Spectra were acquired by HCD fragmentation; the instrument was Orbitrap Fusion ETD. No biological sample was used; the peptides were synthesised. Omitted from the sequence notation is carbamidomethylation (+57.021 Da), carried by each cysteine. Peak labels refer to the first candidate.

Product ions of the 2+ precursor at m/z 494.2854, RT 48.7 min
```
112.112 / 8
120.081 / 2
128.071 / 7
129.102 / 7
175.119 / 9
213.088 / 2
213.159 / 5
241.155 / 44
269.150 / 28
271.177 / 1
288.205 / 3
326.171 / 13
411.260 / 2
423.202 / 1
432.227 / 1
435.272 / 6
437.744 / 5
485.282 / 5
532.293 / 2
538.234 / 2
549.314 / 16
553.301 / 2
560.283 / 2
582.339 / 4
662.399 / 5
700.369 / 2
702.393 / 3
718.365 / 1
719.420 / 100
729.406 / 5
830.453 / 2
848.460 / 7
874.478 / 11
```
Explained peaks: 175.119 (y(1)); 288.205 (y(2)); 435.272 (y(3)); 549.314 (y(4)); 662.399 (y(5)); 719.420 (y(6)); 848.460 (y(7)); 269.150 (b(2)); 326.171 (b(3)); 553.301 (b(5)); 700.369 (b(6)); 271.177 (y(2)-NH3); 532.293 (y(4)-NH3); 702.393 (y(6)-NH3); 830.453 (y(7)-H2O); 112.112 (a(1)); 241.155 (a(2)); 485.282 (parent-H2O++); 432.227 (internal GLNF); 120.081 (immonium F)
Rank 1: [+26.0157]-IEGLNFIR
Estimated probability: 0.85
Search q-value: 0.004
Order not shown by the fragments: none